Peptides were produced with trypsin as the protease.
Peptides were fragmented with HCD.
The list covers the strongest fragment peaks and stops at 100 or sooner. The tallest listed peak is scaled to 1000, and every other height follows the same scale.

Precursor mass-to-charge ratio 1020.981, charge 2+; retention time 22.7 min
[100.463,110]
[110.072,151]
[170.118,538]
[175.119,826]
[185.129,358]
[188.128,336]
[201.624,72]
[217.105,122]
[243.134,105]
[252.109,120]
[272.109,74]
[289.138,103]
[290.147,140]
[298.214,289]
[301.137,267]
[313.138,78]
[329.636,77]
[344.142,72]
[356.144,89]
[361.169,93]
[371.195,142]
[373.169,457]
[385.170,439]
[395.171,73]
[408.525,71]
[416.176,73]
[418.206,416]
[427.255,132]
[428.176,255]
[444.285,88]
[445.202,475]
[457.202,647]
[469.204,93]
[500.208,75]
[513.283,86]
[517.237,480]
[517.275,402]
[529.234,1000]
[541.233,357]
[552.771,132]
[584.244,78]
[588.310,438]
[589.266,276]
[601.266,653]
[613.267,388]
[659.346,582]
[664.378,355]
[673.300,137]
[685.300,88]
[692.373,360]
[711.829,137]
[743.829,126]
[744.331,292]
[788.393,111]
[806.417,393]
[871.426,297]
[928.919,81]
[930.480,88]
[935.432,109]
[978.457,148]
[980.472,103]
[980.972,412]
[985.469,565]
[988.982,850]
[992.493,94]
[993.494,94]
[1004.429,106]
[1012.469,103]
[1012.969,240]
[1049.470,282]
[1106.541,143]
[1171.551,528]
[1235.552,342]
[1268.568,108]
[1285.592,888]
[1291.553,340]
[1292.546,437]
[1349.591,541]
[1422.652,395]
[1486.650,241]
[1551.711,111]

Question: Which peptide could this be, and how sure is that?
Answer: {"LALEQHNWNM[Oxidation]EAAVQDR": "99%"}

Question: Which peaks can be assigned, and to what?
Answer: 175.119 [y1]; 290.147 [y2]; 418.206 [y3]; 517.275 [y4]; 588.310 [y5]; 659.346 [y6]; 788.393 [y7]; 935.432 [y8]; 1049.470 [y9]; 1235.552 [y10]; 1349.591 [y11]; 1486.650 [y12]; 743.829 [y12 2+]; 928.919 [y15 2+]; 185.129 [b2]; 298.214 [b3]; 427.255 [b4]; 692.373 [b6]; 806.417 [b7]; 992.493 [b8]; 1106.541 [b9]; 871.426 [y8-CH4SO]; 985.469 [y9-CH4SO]; 1171.551 [y10-CH4SO]; 1285.592 [y11-CH4SO]; 1422.652 [y12-CH4SO]; 711.829 [y12-CH4SO 2+]; 664.378 [a6]; 988.982 [precursor-CH4SO 2+]; 1012.469 [precursor-NH3 2+]; 371.195 [internal-LEQ]; 395.171 [internal-EQH]; 110.072 [immonium H]; 993.494 [b8 13C]; 1012.969 [precursor-NH3 2+ 13C]